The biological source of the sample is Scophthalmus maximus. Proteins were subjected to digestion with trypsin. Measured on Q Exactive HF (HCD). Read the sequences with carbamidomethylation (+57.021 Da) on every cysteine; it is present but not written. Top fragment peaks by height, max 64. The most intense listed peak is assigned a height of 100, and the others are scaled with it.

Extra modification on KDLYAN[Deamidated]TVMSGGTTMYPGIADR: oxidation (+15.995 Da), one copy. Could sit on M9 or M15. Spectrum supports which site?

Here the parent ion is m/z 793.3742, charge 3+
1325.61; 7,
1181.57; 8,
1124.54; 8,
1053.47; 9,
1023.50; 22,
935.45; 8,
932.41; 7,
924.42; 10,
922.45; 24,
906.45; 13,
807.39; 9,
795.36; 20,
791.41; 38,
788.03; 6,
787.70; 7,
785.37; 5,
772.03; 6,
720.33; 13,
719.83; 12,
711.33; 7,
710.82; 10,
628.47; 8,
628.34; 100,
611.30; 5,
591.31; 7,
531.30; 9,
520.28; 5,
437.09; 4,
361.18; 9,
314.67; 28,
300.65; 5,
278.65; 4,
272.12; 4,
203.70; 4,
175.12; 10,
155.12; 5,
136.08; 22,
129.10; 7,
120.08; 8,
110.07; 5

The modification sits at M9, so the peptide is KDLYAN[Deamidated]TVM[Oxidation]SGGTTMYPGIADR. A fit to y8 at 922.45, y9 at 1023.50 and y13 at 1325.61 is obtained with M9 and not with M15.

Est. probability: 0.95
Fragment assignments: 136.08 imm Y | 175.12 y1 | 314.67 y6(2+) | 361.18 y3 | 520.28 b4 | 591.31 b5 | 628.34 y6 | 719.83 b14-H2O(2+) | 720.33 b14-NH3(2+) | 787.70 p-NH3(3+) | 791.41 y7 | 807.39 b7 | 906.45 b8 | 922.45 y8 | 924.42 b17(2+) | 1023.50 y9 | 1124.54 y10 | 1181.57 y11 | 1325.61 y13